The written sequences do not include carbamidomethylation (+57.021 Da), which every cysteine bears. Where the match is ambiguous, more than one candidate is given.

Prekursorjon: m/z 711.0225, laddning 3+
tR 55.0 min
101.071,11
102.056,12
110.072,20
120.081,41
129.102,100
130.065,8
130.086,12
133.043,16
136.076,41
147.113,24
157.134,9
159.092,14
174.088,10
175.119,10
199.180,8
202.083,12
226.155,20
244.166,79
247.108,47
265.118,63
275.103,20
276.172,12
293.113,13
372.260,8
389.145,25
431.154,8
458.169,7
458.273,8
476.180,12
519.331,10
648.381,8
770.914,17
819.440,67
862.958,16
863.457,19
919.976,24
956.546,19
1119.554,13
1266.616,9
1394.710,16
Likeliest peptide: EYNSPSFRPEYIEFKPK
Conf.: 0.99
Runners-up: none
Modified residues: none | Formula: C100H143N23O29 | Calculated mass: 2130.0422 Da | Precursor mass error: +1.6 ppm | From protein: Cation channel sperm-associated targeting subunit tau (C2CD6, Q53TS8) | Position in protein: 509-525 | Order not shown by the fragments: E1-Y2, S6-E13
Peaks accounted for: 102.056 a1, 120.081 F immonium, 129.102 y1-H2O, 130.086 y1-NH3, 136.076 Y immonium, 147.113 y1, 174.088 internal-NS-CO, 202.083 internal-NS, 226.155 y2-H2O, 244.166 y2, 265.118 a2, 275.103 b2-H2O, 276.172 internal-FK, 293.113 b2, 372.260 y3, 389.145 b3-H2O, 476.180 b4-H2O, 519.331 y4, 770.914 y12++, 819.440 y13++, 862.958 y14++, 863.457 y14++ iso1, 919.976 y15++

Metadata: The sample is from Homo sapiens. The protease here was trypsin. Fragmentation type: HCD.